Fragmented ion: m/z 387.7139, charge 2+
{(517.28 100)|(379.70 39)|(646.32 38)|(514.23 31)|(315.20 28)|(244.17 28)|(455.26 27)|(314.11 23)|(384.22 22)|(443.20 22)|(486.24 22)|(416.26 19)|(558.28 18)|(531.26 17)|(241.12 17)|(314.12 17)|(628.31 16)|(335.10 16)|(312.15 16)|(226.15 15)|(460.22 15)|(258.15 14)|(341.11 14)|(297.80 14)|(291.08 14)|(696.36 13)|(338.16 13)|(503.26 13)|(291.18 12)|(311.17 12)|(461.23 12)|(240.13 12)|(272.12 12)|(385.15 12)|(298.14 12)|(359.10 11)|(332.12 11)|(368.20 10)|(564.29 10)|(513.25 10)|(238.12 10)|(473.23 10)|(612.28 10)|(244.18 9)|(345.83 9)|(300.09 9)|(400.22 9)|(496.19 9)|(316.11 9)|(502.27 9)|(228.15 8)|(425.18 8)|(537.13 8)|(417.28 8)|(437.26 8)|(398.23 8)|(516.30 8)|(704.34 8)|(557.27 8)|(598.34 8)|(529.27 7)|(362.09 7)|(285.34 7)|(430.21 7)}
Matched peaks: b2-H2O (240.13), b2-NH3 (241.12), y2 (244.17), b2 (258.15), b3-H2O (311.17), b3-NH3 (312.15), y3 (315.20), b4-NH3 (443.20), b4 (460.22), a5 (503.26), b5-H2O (513.25), b5-NH3 (514.23), y5 (517.28), b5 (531.26), b6 (628.31), y6 (646.32)
Peptide candidates:
  KEAMAPK	95%
Molecular formula: C33H59N9O10S; Calculated mass: 773.4106 Da; Precursor mass error: +3.5 ppm; Bond coverage: 5 of 6; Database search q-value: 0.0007; From protein: Beta-casein (CSN2, P02666); Specificity: one end was not made by the enzyme

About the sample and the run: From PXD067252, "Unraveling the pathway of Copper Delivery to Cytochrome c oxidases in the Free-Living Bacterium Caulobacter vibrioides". Material from Caulobacter vibrioides NA1000 was analysed. Conditions of this sample: strain: NA1000; material: whole cells. Peptides were generated by digestion with trypsin. For these measurements the instrument was timsTOF Pro.